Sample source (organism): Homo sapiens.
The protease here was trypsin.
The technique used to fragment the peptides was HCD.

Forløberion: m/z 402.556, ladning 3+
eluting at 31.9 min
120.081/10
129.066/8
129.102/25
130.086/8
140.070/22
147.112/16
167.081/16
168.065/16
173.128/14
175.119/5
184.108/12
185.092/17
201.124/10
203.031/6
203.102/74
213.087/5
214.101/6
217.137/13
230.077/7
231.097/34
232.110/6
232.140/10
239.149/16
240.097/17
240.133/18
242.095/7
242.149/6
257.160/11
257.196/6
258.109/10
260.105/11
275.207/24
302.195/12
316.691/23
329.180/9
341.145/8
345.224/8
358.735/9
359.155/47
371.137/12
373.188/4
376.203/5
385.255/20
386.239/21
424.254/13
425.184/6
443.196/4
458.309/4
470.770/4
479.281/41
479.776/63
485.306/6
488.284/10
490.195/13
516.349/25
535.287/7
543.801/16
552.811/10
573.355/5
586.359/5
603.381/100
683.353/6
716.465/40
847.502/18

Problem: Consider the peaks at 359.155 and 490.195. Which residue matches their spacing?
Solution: Spacing 131.040 -> methionine (M), residue mass 131.040.

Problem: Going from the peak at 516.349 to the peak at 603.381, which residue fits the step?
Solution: That is a gap of 87.032, so it matches serine (S) (residue mass 87.032).

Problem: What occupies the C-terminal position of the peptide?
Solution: Lysine [K].

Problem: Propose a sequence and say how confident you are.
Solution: TEQMISIQKK, very high, 99%

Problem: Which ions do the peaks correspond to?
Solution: 147.112: y1 | 275.207: y2 | 516.349: y4 | 603.381: y5 | 302.195: y5^2+ | 716.465: y6 | 358.735: y6^2+ | 847.502: y7 | 424.254: y7^2+ | 488.284: y8^2+ | 552.811: y9^2+ | 231.097: b2 | 359.155: b3 | 490.195: b4 | 129.102: y1-H2O | 130.086: y1-NH3 | 257.196: y2-H2O | 385.255: y3-H2O | 386.239: y3-NH3 | 586.359: y5-NH3 | 479.281: y8-H2O^2+ | 479.776: y8-NH3^2+ | 543.801: y9-H2O^2+ | 213.087: b2-H2O | 341.145: b3-H2O | 203.102: a2 | 173.128: internal IS-CO | 201.124: internal IS | 232.110: internal QM-CO | 240.097: internal EQ-H2O | 242.149: internal IQ | 257.160: internal QK | 258.109: internal EQ | 260.105: internal QM | 329.180: internal SIQ | 373.188: internal QMI

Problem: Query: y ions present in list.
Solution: y1, y2, y4, y5, y6, y7, y8 and y9.

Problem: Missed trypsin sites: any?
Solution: Cleavage was missed after K9, for a total of 1.

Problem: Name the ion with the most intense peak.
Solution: m/z 603.381: y5, the last 5 residues (SIQKK), charge 1+.

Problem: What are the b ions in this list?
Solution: b2, b3 and b4.